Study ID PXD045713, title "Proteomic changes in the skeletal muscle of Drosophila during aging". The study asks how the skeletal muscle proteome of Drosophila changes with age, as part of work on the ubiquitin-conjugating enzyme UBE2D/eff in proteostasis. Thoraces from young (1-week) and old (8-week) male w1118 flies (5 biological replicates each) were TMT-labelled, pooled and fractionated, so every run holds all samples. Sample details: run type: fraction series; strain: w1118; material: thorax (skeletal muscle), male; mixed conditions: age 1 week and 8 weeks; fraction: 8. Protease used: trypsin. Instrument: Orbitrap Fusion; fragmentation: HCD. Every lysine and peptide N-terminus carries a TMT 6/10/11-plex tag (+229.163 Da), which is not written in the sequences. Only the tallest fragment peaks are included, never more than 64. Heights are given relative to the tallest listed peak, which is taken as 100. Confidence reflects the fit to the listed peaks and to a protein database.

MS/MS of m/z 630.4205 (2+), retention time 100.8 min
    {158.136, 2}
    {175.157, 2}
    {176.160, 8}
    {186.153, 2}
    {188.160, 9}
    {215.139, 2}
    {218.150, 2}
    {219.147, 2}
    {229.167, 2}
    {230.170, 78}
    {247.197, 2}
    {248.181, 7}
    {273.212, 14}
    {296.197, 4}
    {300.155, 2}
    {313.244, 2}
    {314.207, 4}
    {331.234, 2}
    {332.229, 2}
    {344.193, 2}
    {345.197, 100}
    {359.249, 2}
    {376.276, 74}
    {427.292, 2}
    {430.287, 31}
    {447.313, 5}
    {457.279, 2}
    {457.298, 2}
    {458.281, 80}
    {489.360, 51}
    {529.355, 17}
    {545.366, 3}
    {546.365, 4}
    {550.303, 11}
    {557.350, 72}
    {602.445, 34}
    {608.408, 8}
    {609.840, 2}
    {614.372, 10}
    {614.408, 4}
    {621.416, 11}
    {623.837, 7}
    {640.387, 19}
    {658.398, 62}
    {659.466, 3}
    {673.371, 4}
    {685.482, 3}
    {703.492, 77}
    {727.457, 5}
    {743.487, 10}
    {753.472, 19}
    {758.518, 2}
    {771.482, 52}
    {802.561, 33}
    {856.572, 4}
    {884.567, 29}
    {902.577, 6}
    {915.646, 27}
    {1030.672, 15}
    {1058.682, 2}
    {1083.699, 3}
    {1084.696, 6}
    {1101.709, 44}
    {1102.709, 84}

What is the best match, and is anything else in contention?
1. DLVTLLK (0.99)

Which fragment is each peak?
215.139 (int. TL); 230.170 (intact tag); 296.197 (int. LVT-H2O); 314.207 (int. LVT); 345.197 (b1); 359.249 (y1-NH3); 376.276 (y1); 427.292 (int. LVTL); 430.287 (a2); 458.281 (b2); 489.360 (y2); 529.355 (a3); 557.350 (b3); 602.445 (y3); 621.416 (prec-H2O^2); 640.387 (b4-H2O); 658.398 (b4); 685.482 (y4-H2O); 703.492 (y4); 743.487 (a5); 753.472 (b5-H2O); 771.482 (b5); 802.561 (y5); 856.572 (a6); 884.567 (b6); 915.646 (y6)

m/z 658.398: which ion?
m/z 658.398 = b4; the first 4 residues (DLVT), charge 1+.